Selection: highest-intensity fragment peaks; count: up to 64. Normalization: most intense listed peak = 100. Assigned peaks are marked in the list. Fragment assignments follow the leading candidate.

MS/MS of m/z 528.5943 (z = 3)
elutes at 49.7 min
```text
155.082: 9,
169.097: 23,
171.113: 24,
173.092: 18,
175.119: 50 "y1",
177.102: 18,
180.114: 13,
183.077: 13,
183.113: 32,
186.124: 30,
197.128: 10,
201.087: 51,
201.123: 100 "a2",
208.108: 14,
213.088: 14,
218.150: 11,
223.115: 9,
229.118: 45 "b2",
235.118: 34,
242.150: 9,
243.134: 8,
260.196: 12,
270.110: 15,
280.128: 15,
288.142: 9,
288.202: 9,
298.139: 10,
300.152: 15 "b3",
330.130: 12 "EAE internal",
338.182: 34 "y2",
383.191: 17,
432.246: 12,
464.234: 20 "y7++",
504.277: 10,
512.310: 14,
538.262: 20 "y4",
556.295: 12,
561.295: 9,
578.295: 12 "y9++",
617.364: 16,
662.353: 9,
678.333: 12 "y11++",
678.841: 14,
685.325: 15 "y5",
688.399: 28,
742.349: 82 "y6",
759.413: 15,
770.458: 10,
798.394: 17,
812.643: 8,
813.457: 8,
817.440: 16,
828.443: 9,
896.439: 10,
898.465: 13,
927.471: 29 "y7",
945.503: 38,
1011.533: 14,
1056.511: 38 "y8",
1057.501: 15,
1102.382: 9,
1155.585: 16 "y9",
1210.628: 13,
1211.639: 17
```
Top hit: VEAEVEK[Carbamidomethyl]GFAEYR
Reliability: 90%
PTMs: carbamidomethylation on K7
Mass error: -1.1 ppm
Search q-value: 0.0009
Protein's organism: Cupriavidus metallidurans
Residues the ladder does not order: V1-E2, A10-E11

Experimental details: Species sampled: Cupriavidus metallidurans CH34. Recorded for this sample: medium: Tris-buffered mineral salt medium with sodium gluconate. Proteins were digested with trypsin. Setup: Orbitrap Exploris 480, HCD.